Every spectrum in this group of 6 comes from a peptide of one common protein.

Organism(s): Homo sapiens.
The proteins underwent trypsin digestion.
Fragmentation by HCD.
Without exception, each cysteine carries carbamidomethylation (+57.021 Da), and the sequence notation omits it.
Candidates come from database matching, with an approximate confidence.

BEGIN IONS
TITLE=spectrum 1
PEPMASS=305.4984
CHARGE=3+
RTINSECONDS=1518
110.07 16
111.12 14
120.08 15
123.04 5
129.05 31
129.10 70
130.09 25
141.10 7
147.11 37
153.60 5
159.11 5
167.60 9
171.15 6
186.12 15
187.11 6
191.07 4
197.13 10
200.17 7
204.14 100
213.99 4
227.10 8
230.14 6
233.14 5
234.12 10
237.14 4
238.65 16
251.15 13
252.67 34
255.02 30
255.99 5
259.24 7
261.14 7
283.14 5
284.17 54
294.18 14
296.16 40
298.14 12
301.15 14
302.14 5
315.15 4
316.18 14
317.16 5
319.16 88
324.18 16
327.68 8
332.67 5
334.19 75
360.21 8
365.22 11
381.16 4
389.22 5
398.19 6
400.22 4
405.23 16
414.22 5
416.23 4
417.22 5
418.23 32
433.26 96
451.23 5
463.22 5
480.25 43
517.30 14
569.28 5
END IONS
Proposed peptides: {"M[Oxidation]LHVVDGK": "firm"}
Fragment assignments:
imm(H) 110.07
y1-H2O 129.10
y1-NH3 130.09
y1 147.11
y2-H2O 186.12
y2-NH3 187.11
b2-CH4SO 197.13
y2 204.14
precursor-CH4SO³⁺ 284.17
y3-H2O 301.15
y3-NH3 302.14
y3 319.16
y6²⁺ 327.68
b3-CH4SO 334.19
b3 398.19
y4-H2O 400.22
y4 418.23
b4-CH4SO 433.26
int(HVVD) 451.23
y5 517.30

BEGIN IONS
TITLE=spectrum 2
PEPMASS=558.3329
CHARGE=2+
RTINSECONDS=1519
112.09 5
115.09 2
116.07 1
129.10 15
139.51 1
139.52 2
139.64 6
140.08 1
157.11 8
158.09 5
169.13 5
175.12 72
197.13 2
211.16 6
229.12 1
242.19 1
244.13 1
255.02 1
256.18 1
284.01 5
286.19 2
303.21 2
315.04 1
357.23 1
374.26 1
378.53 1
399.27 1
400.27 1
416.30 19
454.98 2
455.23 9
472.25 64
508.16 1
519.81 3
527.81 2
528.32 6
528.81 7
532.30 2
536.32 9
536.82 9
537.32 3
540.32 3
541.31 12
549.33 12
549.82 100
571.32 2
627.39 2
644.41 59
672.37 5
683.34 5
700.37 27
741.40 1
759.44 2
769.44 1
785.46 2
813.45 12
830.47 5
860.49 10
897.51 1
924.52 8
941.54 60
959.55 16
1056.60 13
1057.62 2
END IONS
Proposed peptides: {"RVTDVELKR": "firm"}
Fragment assignments:
imm(R-NH3) 112.09
y1-H2O 157.11
y1-NH3 158.09
y1 175.12
int(VE) 229.12
int(LK) 242.19
b2 256.18
y2-NH3 286.19
y2 303.21
b3 357.23
y3-NH3 399.27
y3 416.30
b4-NH3 455.23
b4 472.25
y4-NH3 528.32
precursor-H2O²⁺ 549.33
precursor-NH3²⁺ 549.82
b5 571.32
y5-NH3 627.39
y5 644.41
a6 672.37
b6-NH3 683.34
b6 700.37
y6 759.44
a7 785.46
b7 813.45
y7 860.49
b8-NH3 924.52
b8 941.54
y8 959.55

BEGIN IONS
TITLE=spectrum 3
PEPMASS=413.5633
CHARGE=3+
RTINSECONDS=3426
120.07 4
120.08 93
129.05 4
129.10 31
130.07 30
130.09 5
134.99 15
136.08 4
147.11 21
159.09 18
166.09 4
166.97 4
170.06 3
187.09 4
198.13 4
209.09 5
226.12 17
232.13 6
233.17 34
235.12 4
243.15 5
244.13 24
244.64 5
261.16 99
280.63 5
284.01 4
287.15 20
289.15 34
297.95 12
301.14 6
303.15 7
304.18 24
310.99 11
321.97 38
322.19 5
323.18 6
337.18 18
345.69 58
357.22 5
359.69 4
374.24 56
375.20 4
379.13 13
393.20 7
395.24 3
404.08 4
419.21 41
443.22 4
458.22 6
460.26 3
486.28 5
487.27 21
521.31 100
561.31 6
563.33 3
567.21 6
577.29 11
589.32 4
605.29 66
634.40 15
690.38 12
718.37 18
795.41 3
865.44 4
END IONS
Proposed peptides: {"FRN[Deamidated]WLFLNK": "firm"}
Fragment assignments:
imm(F) 120.08
y1-H2O 129.10
y1-NH3 130.09
y1 147.11
imm(W) 159.09
y2-H2O 243.15
y2-NH3 244.13
y2 261.16
b2-NH3 287.15
b4²⁺ 303.15
b2 304.18
y3-NH3 357.22
b5²⁺ 359.69
y3 374.24
int(FLN) 375.20
b3 419.21
int(RN[Deamidated]W) 458.22
y4 521.31
a4 577.29
b4 605.29
y5 634.40
a5 690.38
b5 718.37
b6 865.44

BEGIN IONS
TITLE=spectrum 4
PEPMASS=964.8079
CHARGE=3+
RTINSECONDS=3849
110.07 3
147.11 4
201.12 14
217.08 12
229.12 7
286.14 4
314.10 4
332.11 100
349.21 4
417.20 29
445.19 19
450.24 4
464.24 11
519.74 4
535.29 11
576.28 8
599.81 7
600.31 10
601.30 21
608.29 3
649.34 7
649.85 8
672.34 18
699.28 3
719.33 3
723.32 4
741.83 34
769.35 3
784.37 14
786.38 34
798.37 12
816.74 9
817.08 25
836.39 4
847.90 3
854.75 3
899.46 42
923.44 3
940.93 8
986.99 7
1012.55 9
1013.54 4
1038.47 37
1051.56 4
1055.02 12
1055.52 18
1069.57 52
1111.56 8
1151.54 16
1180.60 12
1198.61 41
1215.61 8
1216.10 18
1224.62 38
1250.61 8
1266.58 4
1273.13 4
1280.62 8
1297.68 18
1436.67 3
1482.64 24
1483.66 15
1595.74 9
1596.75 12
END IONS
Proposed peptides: {"TDDIPELHMDLSDIVEGILNAHDTTK": "firm"}
Fragment assignments:
imm(H) 110.07
y1 147.11
int(LS) 201.12
b2 217.08
int(DI) 229.12
int(VEG) 286.14
b3-H2O 314.10
b3 332.11
y3 349.21
a4 417.20
b4 445.19
y8²⁺ 450.24
y4 464.24
y10²⁺ 535.29
y11²⁺ 599.81
y11²⁺ 13C 600.31
y5 601.30
int(PELHM) 608.29
y12²⁺ 649.34
y12²⁺ 13C 649.85
y6 672.34
int(PELHMD) 723.32
b13²⁺ 741.83
y7-NH3 769.35
b7 784.37
y7 786.38
b14²⁺ 798.37
b15²⁺ 847.90
y8 899.46
b17²⁺ 940.93
y9 1012.55
y10-H2O 1051.56
y19²⁺ 1055.02
y19²⁺ 13C 1055.52
y10 1069.57
y20²⁺ 1111.56
y11-H2O 1180.60
y11 1198.61
y22-H2O²⁺ 1215.61
y22-NH3²⁺ 1216.10
y22²⁺ 1224.62
y12 1297.68
b13 1482.64
b14 1595.74
b14 13C 1596.75

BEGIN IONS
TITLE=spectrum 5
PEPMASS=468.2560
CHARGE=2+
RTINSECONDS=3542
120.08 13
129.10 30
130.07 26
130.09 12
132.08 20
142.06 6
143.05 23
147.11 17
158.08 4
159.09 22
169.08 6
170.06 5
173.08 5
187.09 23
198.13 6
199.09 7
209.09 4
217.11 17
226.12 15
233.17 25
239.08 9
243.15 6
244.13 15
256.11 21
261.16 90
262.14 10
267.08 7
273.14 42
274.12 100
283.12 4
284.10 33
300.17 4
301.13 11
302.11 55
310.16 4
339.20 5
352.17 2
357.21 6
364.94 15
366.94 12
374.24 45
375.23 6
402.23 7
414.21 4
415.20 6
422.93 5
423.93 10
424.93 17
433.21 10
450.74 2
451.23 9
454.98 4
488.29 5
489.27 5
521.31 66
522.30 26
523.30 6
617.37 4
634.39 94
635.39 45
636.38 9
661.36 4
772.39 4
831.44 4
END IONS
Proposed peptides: {"N[Deamidated]WLFLNK": "firm"}
Fragment assignments:
imm(F) 120.08
y1-H2O 129.10
y1-NH3 130.09
y1 147.11
imm(W) 159.09
y2-H2O 243.15
y2-NH3 244.13
y2 261.16
a2 274.12
b2-H2O 284.10
int(WL) 300.17
b2 302.11
y3-NH3 357.21
y3 374.24
y6-NH3²⁺ 402.23
b3 415.20
int(LFLN) 488.29
y4 521.31
y5-NH3 617.37
y5 634.39

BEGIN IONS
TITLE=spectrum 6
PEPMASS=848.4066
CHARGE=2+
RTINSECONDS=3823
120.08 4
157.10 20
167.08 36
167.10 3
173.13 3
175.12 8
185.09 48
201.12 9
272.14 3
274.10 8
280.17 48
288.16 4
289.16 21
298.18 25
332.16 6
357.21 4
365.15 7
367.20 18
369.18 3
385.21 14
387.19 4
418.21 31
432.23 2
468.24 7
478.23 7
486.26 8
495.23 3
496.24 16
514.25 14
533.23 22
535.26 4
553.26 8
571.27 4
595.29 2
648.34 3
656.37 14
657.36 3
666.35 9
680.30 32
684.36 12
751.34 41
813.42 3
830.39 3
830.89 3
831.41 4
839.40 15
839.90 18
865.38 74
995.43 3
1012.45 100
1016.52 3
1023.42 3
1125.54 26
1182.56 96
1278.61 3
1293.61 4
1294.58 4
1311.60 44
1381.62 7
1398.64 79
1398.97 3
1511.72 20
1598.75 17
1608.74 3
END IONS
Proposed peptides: {"PSLSEGLFNAFDENR": "firm"}
Fragment assignments:
imm(F) 120.08
a2 157.10
b2-H2O 167.08
int(SL-CO) 173.13
y1 175.12
b2 185.09
int(SL) 201.12
y2-NH3 272.14
int(SEG) 274.10
b3-H2O 280.17
int(SLS) 288.16
y2 289.16
b3 298.18
a4 357.21
b4-H2O 367.20
b4 385.21
int(LSEG) 387.19
y3 418.21
a5 486.26
b5-H2O 496.24
b5 514.25
y4 533.23
b6-H2O 553.26
b6 571.27
b7-H2O 666.35
y5 680.30
b7 684.36
y6 751.34
b8-H2O 813.42
precursor-H2O²⁺ 839.40
precursor-H2O²⁺ 13C 839.90
y7 865.38
y8-NH3 995.43
y8 1012.45
b10 1016.52
y9 1125.54
y10 1182.56
b12 1278.61
y11-NH3 1294.58
y11 1311.60
y12-NH3 1381.62
y12 1398.64
y13 1511.72
y14 1598.75

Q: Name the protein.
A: Ubiquitin carboxyl-terminal hydrolase 32 (USP32, Q8NFA0).